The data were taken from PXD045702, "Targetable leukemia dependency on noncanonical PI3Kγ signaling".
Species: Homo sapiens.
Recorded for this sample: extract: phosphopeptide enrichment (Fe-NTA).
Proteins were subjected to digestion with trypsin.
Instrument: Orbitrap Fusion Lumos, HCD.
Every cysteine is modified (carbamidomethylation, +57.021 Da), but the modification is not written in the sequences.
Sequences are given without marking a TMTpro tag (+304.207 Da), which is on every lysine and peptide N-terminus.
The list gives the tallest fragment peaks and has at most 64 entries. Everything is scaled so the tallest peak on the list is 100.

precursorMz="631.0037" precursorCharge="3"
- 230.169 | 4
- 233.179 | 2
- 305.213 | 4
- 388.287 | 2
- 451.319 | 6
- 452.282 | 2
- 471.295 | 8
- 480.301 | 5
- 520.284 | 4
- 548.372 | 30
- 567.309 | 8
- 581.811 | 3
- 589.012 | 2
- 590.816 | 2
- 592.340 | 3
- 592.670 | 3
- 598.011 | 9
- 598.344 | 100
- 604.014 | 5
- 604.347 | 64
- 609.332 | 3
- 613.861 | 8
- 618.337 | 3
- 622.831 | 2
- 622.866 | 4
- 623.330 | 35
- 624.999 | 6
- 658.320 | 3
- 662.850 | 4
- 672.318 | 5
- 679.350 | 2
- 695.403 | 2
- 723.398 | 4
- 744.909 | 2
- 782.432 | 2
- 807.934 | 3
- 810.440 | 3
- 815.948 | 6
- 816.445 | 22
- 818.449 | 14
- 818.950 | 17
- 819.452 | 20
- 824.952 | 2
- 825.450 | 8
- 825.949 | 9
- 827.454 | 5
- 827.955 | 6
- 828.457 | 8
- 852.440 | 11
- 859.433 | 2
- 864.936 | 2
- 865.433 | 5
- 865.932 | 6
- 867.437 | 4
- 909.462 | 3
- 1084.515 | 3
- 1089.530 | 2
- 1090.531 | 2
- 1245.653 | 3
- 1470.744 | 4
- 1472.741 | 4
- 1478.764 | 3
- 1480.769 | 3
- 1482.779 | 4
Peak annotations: 598.344 = precursor-H3PO4+++, 623.330 = b9-H3PO4++, 548.372 = y2, 852.440 = b5, 567.309 = b2, 613.861 = y9-H3PO4++, 471.295 = y6-H3PO4++, 624.999 = precursor-H2O+++, 451.319 = y1, 672.318 = b9++, 662.850 = y9++, 723.398 = b4, 305.213 = tag ion, 520.284 = y6++, 581.811 = b8++, 909.462 = b6, 1245.653 = b9-H3PO4, 452.282 = b1, 695.403 = a4
Plausible peptides:
  FDGVEGPRT[+79.9663]PK, probability 99%
Protein match: La-related protein 1 (LARP1, Q6PKG0) | Location: 368-378 | Order not fixed by the main ion series: G3-V4, P7-R8